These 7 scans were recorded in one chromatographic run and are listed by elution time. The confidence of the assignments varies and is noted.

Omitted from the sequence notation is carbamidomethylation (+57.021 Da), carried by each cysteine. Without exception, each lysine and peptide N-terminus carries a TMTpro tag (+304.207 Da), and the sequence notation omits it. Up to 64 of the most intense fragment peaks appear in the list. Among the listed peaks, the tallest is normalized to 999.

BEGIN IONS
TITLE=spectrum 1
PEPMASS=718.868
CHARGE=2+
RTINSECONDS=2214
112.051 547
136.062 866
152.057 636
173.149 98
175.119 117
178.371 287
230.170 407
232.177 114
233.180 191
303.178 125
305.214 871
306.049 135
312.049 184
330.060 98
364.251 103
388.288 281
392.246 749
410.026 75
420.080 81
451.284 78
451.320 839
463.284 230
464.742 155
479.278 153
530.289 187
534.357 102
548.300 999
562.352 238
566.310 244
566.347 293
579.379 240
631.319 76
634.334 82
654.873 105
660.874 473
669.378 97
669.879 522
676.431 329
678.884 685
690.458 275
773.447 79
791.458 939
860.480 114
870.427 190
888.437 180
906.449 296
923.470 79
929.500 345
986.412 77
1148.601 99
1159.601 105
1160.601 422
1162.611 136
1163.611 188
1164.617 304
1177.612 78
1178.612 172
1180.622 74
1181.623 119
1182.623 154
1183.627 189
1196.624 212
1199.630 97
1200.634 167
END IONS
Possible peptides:
1) SSS[Phospho]PQDK, 0.99
Calculated mass: 1435.7205 Da
Bond coverage: 5 of 6
Protein's organism: Mus musculus
Neutral mass: 1435.721 Da
Peak annotations: b3-H3PO4+ (548.300), y4+ (791.458), whole tag (305.214), y1+ (451.320), b1+ (392.246), precursor-H3PO4++ (669.879), y2+ (566.347), b6-H3PO4+ (888.437), b2+ (479.278), y5-H3PO4+ (860.480), a1+ (364.251), y4-H2O+ (773.447), a2+ (451.284), b6+ (986.412)

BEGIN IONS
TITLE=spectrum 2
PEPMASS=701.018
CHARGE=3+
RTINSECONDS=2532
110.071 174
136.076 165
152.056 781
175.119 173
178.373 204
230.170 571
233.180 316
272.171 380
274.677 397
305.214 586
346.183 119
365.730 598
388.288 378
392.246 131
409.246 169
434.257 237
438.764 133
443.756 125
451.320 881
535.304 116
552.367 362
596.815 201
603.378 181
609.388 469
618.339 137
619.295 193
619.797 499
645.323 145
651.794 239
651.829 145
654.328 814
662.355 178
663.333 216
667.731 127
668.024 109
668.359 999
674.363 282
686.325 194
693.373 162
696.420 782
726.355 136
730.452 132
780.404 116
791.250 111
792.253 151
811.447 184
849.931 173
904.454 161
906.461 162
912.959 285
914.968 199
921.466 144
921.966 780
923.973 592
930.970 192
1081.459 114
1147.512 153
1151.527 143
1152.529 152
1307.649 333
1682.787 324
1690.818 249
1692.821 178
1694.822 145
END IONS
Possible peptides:
1) SRLS[Phospho]SSSSNDSGTK, 0.95
Calculated mass: 2100.0345 Da
Bond coverage: 7 of 13
Protein's organism: Mus musculus
Neutral mass: 2100.032 Da
Peak annotations: precursor-H3PO4+++ (668.359), y1+ (451.320), b10-H3PO4++ (654.328), y4+ (696.420), b4-H3PO4++ (365.730), whole tag (305.214), y3+ (609.388), b2++ (274.677), y2+ (552.367), b10-H3PO4+ (1307.649), b9-H3PO4++ (596.815), y5+ (811.447), b5-H3PO4++ (409.246), b12-H3PO4++ (726.355), b4-H3PO4+ (730.452), b1+ (392.246)

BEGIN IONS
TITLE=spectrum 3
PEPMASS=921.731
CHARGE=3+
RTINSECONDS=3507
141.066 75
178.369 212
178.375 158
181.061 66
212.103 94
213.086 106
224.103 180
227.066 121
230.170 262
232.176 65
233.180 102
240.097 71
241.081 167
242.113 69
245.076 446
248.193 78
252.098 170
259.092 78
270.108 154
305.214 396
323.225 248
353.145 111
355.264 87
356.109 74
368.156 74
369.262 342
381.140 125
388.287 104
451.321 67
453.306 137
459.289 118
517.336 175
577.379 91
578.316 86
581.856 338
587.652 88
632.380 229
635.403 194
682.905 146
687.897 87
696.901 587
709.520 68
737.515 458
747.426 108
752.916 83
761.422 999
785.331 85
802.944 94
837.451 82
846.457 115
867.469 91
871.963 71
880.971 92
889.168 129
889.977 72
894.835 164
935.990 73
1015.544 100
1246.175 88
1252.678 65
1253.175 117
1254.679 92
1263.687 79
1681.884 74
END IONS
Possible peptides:
1) KPAQETEET[Phospho]SSQES[Phospho]AEED, 0.70
2) KPAQETEETS[Phospho]SQES[Phospho]AEED, 0.15
The site of the modification is ambiguous.
Protein's organism: Mus musculus
Neutral mass: 2762.171 Da
Peak annotations (best match): b8++ (761.422), b7++ (696.901), b1+ (737.515), y2-H2O+ (245.076), whole tag (305.214), b1++ (369.262), b5++ (581.856), b6++ (632.380), b4++ (517.336), int EE-H2O (241.081), b3++ (453.306), b10-H3PO4++ (846.457), b9-H3PO4++ (802.944), b7-H2O++ (687.897), b8-NH3++ (752.916), int EE (259.092), b11-H3PO4++ (889.977), a1+ (709.520)

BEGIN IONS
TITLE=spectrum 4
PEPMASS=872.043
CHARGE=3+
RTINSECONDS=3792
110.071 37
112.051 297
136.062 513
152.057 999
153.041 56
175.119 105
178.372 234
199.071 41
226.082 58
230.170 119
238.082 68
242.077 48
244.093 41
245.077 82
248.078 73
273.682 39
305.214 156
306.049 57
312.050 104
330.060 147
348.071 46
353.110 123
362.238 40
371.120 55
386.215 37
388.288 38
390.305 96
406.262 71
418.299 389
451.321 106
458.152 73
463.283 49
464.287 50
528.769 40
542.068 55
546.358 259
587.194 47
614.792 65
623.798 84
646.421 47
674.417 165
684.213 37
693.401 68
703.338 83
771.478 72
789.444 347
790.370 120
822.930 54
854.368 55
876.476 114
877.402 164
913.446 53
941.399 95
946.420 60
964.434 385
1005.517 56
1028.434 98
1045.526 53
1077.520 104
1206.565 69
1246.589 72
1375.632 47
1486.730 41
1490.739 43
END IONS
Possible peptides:
1) IQQDSES[Phospho]GDELSSSSTEQM[Oxidation]R, 0.99
Calculated mass: 2613.1074 Da
Bond coverage: 10 of 19
Protein's organism: Mus musculus
Neutral mass: 2613.107 Da
Peak annotations: b1+ (418.299), y9-CH4SO+ (964.434), b4+ (789.444), b2+ (546.358), b3+ (674.417), y8-CH4SO+ (877.402), whole tag (305.214), y7-CH4SO+ (790.370), b5+ (876.476), y1+ (175.119), y10-CH4SO+ (1077.520), y9+ (1028.434), a1+ (390.305), y8+ (941.399), y6-CH4SO+ (703.338), b9-H3PO4+ (1246.589), y11-CH4SO+ (1206.565), b6+ (1005.517), y7+ (854.368), b10-H3PO4+ (1375.632), a3+ (646.421), y3-CH4SO+ (386.215)

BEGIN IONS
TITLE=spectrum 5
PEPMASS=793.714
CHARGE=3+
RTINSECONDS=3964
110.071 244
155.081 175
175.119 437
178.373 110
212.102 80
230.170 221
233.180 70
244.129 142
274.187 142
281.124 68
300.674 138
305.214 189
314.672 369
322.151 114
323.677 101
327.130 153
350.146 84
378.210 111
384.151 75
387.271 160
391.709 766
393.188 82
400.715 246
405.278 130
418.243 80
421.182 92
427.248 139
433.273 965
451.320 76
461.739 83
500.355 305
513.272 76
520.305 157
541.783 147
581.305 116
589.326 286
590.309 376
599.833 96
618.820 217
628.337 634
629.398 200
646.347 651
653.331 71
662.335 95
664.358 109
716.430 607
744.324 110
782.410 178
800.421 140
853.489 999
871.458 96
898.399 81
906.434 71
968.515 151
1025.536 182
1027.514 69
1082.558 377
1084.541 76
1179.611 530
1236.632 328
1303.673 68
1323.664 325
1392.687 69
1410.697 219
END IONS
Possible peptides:
1) QSS[Phospho]GPGASSGPGGDHSELIVR, 0.98
Calculated mass: 2378.1188 Da
Bond coverage: 18 of 20
Protein's organism: Mus musculus
Neutral mass: 2378.120 Da
Peak annotations: y7+ (853.489), b1+ (433.273), b4-H3PO4+ (646.347), y6+ (716.430), y11+ (1179.611), y1+ (175.119), y10+ (1082.558), y11++ (590.309), y12+ (1236.632), y13+ (1323.664), y4+ (500.355), b3-H3PO4+ (589.326), H immonium (110.071), y14+ (1410.697), y12++ (618.820), y5+ (629.398), whole tag (305.214), y9+ (1025.536), int GP (155.081), y3+ (387.271), b2+ (520.305), int PGGD (327.130), y8+ (968.515), y10++ (541.783), y2+ (274.187), b6-H3PO4+ (800.421), y7++ (427.248), a1+ (405.278), y11-H2O++ (581.305), b4+ (744.324), b7-H3PO4+ (871.458), y13++ (662.335), b6+ (898.399), y7-H2O++ (418.243), int GPG (212.102), y9++ (513.272), y13-H2O++ (653.331), y14-H2O+ (1392.687)

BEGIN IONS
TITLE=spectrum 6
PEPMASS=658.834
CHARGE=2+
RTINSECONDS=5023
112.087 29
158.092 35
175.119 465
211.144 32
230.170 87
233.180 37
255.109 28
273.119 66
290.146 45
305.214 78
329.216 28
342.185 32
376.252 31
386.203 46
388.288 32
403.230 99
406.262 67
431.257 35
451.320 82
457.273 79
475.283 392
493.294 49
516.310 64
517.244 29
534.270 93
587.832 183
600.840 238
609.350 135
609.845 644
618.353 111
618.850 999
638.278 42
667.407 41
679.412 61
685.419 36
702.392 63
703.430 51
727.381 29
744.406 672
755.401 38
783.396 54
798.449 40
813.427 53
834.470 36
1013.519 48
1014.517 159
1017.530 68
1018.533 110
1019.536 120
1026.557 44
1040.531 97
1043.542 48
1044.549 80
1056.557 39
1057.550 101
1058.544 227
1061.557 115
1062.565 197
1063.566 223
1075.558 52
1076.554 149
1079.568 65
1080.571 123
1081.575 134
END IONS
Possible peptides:
1) TS[Phospho]PLMLDR, 0.99
Calculated mass: 1315.6532 Da
Bond coverage: 6 of 7
Protein's organism: Mus musculus
Neutral mass: 1315.653 Da
Peak annotations: y6+ (744.406), precursor-H3PO4++ (609.845), y1+ (175.119), b2-H3PO4+ (475.283), y3+ (403.230), y4+ (534.270), whole tag (305.214), b1+ (406.262), y2-NH3+ (273.119), b4+ (783.396), y7-H3PO4+ (813.427), y3-NH3+ (386.203), y2+ (290.146), a4+ (755.401), b4-H3PO4+ (685.419), y1-NH3+ (158.092), int PLM (342.185), R-NH3 immonium (112.087), y4-NH3+ (517.244), y6-NH3+ (727.381)

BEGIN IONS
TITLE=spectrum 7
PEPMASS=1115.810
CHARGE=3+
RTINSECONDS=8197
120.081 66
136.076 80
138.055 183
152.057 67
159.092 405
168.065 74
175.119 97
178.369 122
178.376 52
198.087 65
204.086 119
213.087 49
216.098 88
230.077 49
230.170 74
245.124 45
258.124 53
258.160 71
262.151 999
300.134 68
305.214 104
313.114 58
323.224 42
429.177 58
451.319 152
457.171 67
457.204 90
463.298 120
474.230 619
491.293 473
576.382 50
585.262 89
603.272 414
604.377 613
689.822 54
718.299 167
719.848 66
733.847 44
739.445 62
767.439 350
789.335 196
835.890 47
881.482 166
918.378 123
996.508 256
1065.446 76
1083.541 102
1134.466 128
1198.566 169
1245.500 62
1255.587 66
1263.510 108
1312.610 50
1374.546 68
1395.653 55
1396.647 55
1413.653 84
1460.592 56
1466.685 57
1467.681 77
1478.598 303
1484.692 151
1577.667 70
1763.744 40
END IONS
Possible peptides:
1) WIYNDSDGGTAWVSQES[Phospho]FEADEPDSR, 0.98
Calculated mass: 3344.4108 Da
Bond coverage: 19 of 25
Protein's organism: Mus musculus
Neutral mass: 3344.408 Da
Peak annotations: y2+ (262.151), y4+ (474.230), b2+ (604.377), b1+ (491.293), y5+ (603.272), W immonium (159.092), b3+ (767.439), y13-H3PO4+ (1478.598), b5+ (996.508), y7+ (789.335), b7+ (1198.566), y6+ (718.299), b4+ (881.482), b11+ (1484.692), y10-H3PO4+ (1134.466), y8+ (918.378), a1+ (463.298), y11-H3PO4+ (1263.510), whole tag (305.214), b6+ (1083.541), y1+ (175.119), y4-NH3+ (457.204), y5-H2O+ (585.262), int SQ (216.098), b10+ (1413.653), Y immonium (136.076), b11-H2O+ iso1 (1467.681), y9+ (1065.446), y14-H3PO4+ (1577.667), b8+ (1255.587), F immonium (120.081), int SQ-H2O (198.087), a3+ (739.445), b11-H2O+ (1466.685), b10-H2O+ iso1 (1396.647), b10-H2O+ (1395.653), int AW (258.124), a2+ (576.382), b9+ (1312.610), int PD (213.087), int ND (230.077), y2-NH3+ (245.124), y15-H3PO4+ (1763.744)

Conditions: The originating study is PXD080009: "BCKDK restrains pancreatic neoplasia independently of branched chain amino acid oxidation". Sample from Mus musculus. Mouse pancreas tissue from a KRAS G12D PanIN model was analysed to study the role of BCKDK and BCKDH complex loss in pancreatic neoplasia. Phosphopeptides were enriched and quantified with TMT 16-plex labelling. Pancreas ground under liquid nitrogen, lysed with SDC, S-trap tryptic digestion, TMTpro 16-plex labelling, Fe-NTA phosphopeptide enrichment, nanoLC Orbitrap Fusion Lumos with FAIMS, DDA hrMS2. Experimental condition: material: pancreas tissue; extract: phosphopeptide enrichment (Fe-NTA). Proteins were cut into peptides with trypsin. The mass spectrometer used was Orbitrap Fusion Lumos, with HCD as the fragmentation method.